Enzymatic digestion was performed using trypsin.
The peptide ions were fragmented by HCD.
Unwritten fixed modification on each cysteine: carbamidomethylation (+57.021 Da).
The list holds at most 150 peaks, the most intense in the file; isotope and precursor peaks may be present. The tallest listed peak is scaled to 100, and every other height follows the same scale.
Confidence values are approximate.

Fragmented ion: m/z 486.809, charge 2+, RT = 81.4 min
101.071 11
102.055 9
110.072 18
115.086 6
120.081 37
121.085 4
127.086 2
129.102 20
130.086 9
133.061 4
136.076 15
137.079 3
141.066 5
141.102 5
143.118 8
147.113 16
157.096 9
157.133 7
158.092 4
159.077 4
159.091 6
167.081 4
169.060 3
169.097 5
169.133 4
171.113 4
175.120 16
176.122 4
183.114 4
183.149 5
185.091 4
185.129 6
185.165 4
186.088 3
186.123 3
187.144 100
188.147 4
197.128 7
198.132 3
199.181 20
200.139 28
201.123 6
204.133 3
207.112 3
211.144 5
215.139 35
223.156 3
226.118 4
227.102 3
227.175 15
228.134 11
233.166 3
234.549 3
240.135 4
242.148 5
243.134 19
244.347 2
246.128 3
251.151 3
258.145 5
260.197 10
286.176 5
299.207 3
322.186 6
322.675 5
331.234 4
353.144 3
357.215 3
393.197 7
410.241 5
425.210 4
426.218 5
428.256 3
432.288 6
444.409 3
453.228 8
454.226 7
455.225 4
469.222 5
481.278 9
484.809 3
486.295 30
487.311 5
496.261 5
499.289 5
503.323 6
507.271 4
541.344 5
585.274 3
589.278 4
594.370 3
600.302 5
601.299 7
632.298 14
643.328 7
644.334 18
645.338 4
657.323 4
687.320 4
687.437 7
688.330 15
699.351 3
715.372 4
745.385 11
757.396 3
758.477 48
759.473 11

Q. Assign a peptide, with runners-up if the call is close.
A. TIAALATALK
Match confidence: 99%

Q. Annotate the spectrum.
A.
- y1, 147.11
- y2, 260.20
- y3, 331.23
- y5, 503.32
- y7, 687.44
- y8, 758.48
- b2, 215.14
- b3, 286.18
- b4, 357.22
- y1-H2O, 129.10
- y1-NH3, 130.09
- b2-H2O, 197.13
- a2, 187.14
- a2 iso1, 188.15
- y8 iso1, 759.47

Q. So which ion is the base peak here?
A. The peak at m/z 187.144 is the ion a2, which here means the first 2 residues (TI), charge 1+, minus CO.

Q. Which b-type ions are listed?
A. b2, b3 and b4.

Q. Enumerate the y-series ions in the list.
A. y1, y2, y3, y5, y7 and y8.